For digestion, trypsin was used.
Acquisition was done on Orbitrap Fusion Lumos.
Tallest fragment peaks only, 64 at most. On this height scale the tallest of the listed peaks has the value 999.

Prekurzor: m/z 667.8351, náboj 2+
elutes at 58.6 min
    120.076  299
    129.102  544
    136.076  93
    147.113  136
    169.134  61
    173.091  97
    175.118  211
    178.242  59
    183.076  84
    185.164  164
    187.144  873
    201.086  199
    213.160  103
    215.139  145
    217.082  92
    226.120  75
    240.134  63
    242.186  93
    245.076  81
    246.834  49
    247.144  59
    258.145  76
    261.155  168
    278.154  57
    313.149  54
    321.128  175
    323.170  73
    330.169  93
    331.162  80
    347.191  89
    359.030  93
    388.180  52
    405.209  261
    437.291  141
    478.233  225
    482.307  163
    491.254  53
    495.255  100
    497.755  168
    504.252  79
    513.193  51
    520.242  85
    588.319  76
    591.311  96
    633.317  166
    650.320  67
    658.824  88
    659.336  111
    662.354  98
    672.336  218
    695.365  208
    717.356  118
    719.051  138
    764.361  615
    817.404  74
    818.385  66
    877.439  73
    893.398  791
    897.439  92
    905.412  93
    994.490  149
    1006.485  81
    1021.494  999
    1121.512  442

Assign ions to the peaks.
{"y1": 175.118, "y3": 405.209, "y4": 520.242, "y5": 633.317, "y6": 764.361, "y7": 893.398, "y8": 1021.494, "b2": 201.086, "y3-NH3": 388.180, "b2-H2O": 183.076, "a2": 173.091, "prec-H2O²⁺": 658.824}

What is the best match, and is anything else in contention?
EAIKEMLDTER (confidence 99%)
Likely interfering peptide: TLDENTALMAEK, 2+, precursor 668.33. Ions: y1 147.113, b2 215.139, y3 347.191, y4 478.233, y5 591.311, y6 662.354, y8 877.439, y9 1006.485, y10 1121.512